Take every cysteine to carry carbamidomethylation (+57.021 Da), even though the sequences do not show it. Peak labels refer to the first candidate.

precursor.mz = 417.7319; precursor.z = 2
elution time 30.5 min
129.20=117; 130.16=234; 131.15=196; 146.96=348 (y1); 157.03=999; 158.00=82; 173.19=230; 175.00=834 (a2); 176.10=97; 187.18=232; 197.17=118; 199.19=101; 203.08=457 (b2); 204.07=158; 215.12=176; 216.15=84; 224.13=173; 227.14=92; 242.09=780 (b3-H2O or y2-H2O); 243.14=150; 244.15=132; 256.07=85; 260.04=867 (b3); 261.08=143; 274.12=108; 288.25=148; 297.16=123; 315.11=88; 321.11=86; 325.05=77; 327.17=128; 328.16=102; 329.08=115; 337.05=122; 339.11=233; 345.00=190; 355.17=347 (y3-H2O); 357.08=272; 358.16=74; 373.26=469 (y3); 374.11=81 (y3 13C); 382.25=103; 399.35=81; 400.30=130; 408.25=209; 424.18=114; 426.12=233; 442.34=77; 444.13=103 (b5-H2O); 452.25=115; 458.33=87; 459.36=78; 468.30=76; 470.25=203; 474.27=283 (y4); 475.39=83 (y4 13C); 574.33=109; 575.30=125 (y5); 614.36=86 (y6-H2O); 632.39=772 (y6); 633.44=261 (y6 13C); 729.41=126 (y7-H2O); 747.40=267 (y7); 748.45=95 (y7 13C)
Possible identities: {"SDGTTILK": "99%"}
PTMs: none
Precursor mass error: -0.2 ppm
Backbone bonds with an ion: 6 of 7

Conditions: Sample species: Arabidopsis thaliana. For digestion, trypsin was used. MS used: Orbitrap Fusion. Fragment tolerance: 0.5 m/z.